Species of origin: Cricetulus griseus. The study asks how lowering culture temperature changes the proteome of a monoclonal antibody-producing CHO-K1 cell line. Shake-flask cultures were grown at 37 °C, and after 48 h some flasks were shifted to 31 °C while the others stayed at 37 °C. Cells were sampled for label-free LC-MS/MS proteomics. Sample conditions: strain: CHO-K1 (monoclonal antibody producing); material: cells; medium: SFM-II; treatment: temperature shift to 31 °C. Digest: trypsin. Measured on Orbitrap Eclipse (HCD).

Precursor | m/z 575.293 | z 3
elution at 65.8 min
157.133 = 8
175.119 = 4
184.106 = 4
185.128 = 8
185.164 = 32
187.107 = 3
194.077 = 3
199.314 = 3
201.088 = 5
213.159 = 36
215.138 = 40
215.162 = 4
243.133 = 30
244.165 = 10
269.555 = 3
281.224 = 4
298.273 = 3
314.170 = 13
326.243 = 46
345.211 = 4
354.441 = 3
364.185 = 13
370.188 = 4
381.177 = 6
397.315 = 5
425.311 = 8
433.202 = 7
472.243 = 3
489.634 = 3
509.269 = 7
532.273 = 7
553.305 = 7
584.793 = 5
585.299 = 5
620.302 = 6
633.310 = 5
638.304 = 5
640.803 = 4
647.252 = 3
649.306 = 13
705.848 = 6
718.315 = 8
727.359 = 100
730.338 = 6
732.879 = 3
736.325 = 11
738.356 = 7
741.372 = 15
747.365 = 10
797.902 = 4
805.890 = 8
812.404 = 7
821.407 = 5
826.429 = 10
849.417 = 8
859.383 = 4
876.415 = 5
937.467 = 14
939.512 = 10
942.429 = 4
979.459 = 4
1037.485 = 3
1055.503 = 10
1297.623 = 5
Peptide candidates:
1. LEALELNEC[Carbamidomethyl]VAHTPK (confident)
Modifications: carbamidomethylation on C9 | Calculated mass: 1722.8611 Da | Cleavages seen: 10 of 14 | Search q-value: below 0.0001 | Source protein: Glutathione S-transferase omega (Gsto1, A0A9J7FQF3) | Neutral mass: 1722.857 Da | Residues the ladder does not order: N7-E8, C9-V10, A11-H12, P14-K15
Assigned peaks:
- y(2), 244.165
- y(3), 345.211
- y(5), 553.305
- y(7), 812.404
- y(9), 1055.503
- y(10)++, 584.793
- y(11), 1297.623
- y(11)++, 649.306
- y(12)++, 705.848
- y(13)++, 741.372
- y(14)++, 805.890
- b(2), 243.133
- b(3), 314.170
- y(9)-H2O, 1037.485
- y(11)-NH3++, 640.803
- a(2), 215.138
- y(10)++ iso1, 585.299
Looks chimeric with: ERDFTSLENTVEER/3 at m/z 575.60, with y(1) 175.119, y(3) 433.202, y(4) 532.273, b(6) 736.325, y(6) 747.365